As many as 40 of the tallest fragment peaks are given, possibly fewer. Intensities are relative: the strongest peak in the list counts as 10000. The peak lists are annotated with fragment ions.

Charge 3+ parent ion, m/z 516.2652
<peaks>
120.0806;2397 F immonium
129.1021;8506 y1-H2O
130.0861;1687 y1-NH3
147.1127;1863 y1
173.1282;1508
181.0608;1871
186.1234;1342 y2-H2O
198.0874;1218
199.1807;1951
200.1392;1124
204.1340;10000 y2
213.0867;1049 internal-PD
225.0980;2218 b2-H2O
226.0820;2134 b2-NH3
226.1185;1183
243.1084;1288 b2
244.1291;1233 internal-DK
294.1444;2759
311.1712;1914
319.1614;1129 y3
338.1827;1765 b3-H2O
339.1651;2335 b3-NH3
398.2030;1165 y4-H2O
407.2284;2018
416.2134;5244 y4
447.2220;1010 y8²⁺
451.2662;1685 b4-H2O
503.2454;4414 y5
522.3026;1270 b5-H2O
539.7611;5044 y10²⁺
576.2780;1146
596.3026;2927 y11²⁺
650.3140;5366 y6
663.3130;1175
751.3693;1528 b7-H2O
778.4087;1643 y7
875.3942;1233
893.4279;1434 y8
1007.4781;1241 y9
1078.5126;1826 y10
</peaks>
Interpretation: QNLLANDKFSPDGK - 99%
Modifications: none | Formula: C67H107N19O23 | Calculated mass: 1545.7787 Da | Error: -3.2 ppm | Intensity explained: 80% | Cleavages seen: 12 of 13 | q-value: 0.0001 | Neutral mass: 1545.774 Da | Residues whose order the peaks leave open: Q1-N2

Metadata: Sample source (organism): Marchantia polymorpha. The proteins underwent trypsin digestion. The fragmentation method was HCD, and the measurements were made on Orbitrap Exploris 480.